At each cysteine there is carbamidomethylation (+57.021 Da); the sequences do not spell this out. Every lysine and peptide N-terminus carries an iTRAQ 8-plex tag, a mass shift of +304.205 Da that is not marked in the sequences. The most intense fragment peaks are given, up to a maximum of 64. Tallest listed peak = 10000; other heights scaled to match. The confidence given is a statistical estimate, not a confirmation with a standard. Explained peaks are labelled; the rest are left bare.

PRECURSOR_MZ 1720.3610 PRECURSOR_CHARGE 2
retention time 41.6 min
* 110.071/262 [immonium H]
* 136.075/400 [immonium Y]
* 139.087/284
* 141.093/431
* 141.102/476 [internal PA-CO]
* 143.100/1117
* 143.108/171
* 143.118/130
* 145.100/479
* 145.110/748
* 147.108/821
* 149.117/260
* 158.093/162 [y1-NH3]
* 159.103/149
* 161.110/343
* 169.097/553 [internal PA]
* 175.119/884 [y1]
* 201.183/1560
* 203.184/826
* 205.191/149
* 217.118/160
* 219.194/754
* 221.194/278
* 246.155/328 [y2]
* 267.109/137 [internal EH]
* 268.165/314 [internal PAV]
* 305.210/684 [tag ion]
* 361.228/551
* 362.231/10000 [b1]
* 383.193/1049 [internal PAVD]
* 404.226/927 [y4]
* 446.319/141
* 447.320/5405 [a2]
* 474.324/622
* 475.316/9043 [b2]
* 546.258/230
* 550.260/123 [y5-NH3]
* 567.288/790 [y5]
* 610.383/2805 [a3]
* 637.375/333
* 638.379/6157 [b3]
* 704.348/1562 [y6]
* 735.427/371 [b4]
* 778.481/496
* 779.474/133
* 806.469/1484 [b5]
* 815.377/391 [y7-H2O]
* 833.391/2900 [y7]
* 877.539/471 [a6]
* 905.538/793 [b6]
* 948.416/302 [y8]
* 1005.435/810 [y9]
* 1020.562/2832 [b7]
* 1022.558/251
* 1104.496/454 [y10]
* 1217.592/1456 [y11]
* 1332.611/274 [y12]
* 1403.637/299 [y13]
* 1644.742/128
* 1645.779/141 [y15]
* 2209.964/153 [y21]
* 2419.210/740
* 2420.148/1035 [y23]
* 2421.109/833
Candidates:
  GIYPAVDPLGSTSTMLQ(deam)ADIVGDEHYGTAR [highly likely]
  GIYPAVDPLGSTSTMLQADIVGDEHYGTAR with an M+1 precursor [less likely]
Molecular formula: C143[13C]7H235N38[15N]O51S
Theoretical neutral mass: 3438.6920 Da
Explained intensity: 81%
Bond coverage: 21 of 29
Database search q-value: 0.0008
Protein match: ATP synthase subunit beta (atpD, B0JFM7)

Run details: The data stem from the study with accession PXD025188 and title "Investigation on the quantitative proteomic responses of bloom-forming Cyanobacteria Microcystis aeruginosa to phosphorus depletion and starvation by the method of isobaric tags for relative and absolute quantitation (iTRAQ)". The sample comes from Microcystis aeruginosa. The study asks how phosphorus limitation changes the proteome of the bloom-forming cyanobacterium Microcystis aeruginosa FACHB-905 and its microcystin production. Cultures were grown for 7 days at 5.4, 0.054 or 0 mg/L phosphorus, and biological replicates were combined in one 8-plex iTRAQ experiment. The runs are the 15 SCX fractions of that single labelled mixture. Sample details: strain: FACHB-905; material: cells; medium: BG-11 with varied phosphorus; time: 7 days; mixed conditions: phosphorus 5.4 mg/L (2 replicates), 0.054 mg/L (3 replicates), 0 mg/L (3 replicates); fraction: SCX fraction 6. The enzyme used for digestion was trypsin. The mass spectrometer used was Q Exactive HF, with HCD as the fragmentation method.